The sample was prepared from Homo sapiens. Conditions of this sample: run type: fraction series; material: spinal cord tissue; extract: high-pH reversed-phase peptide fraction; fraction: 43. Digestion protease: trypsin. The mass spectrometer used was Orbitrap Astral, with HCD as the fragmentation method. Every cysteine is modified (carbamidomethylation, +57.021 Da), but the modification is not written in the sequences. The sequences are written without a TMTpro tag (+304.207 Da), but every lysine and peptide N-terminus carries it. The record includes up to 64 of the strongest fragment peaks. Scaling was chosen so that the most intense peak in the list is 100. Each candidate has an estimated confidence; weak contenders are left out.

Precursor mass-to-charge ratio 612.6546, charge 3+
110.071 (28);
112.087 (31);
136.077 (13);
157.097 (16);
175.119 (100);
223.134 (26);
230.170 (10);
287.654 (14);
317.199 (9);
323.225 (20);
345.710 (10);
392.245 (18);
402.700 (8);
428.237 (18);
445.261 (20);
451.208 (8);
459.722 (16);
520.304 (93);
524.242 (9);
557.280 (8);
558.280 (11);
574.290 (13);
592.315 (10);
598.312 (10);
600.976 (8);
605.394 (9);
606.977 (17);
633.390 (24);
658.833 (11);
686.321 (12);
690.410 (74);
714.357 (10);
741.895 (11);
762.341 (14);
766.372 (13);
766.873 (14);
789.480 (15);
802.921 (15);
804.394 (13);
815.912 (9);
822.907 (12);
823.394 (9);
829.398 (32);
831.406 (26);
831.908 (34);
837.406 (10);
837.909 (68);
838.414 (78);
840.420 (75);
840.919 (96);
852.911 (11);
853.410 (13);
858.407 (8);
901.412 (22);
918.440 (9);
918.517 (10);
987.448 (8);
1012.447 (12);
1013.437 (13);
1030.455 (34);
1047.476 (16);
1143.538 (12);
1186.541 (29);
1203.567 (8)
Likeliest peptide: SQIGVENTEENRR
Assignment confidence: 0.99
PTMs: only the fixed ones
Monoisotopic mass: 1834.9458 Da
Intensity explained: 49%
Cleavages seen: 10 of 12
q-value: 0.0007
Termini: one end was not made by the enzyme
Stretches of unproven order: T8-E9, N11-R12
Explained peaks: y1 at 175.119; b2 at 520.304; b4 at 690.410; y8-NH3 at 1030.455; immonium R-NH3 at 112.087; y10-NH3 at 1186.541; y3(2+) at 223.134; b3 at 633.390; y7-NH3 at 901.412; y3 at 445.261; b1 at 392.245; y3-NH3 at 428.237; precursor-NH3(3+) at 606.977; internal-GV at 157.097; y8 at 1047.476; y7(2+) at 459.722; b5 at 789.480; y4(2+) at 287.654; y6 at 804.394; b12-NH3(2+) at 822.907; y5-NH3 at 686.321; y11(2+) at 658.833; b6 at 918.517; y7 at 918.440; y8(2+) at 524.242; a3 at 605.394; y7-NH3(2+) at 451.208; y4-NH3 at 557.280; y10 at 1203.567; y6(2+) at 402.700